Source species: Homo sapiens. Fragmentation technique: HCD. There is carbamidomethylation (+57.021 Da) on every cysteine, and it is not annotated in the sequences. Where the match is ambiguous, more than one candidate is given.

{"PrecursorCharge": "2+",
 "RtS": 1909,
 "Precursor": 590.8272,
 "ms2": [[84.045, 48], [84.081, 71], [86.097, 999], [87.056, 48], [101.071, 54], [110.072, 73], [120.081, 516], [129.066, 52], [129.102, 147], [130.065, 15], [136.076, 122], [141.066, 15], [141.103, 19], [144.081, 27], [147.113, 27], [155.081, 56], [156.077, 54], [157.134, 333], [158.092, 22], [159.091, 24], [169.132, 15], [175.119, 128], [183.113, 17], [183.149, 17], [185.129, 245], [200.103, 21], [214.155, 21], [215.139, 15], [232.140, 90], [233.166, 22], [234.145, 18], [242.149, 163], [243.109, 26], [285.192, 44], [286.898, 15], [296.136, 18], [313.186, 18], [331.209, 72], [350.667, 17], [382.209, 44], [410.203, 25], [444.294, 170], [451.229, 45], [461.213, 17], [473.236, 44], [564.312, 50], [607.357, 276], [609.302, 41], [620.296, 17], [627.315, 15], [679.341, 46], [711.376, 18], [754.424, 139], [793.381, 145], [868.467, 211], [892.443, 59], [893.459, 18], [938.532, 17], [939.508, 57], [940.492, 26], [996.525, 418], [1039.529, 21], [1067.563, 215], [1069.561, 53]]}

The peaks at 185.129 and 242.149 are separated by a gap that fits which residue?
Between the peaks lies a gap of 57.020, matching glycine (G), for which the residue mass is 57.021.

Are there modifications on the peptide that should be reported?
No, nothing to report.

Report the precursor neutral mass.
Evaluating 2 × (m/z − 1.00728) gives 1179.640 Da.

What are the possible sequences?
IAGANFYIVGR, 0.99

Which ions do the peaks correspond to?
m/z 86.097: Imm-L/I
m/z 87.056: Imm-N
m/z 101.071: int. AG-CO
m/z 120.081: Imm-F
m/z 129.066: int. AG
m/z 136.076: Imm-Y
m/z 157.134: a2
m/z 158.092: y1-NH3
m/z 175.119: y1
m/z 185.129: b2
m/z 200.103: int. AGA
m/z 214.155: a3
m/z 232.140: y2
m/z 242.149: b3
m/z 243.109: int. GAN
m/z 285.192: a4
m/z 313.186: b4
m/z 331.209: y3
m/z 410.203: b5-NH3
m/z 444.294: y4
m/z 607.357: y5
m/z 754.424: y6
m/z 868.467: y7
m/z 939.508: y8
m/z 996.525: y9
m/z 1067.563: y10

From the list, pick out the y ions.
y1, y2, y3, y4, y5, y6, y7, y8, y9 and y10.

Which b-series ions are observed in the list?
b2, b3 and b4.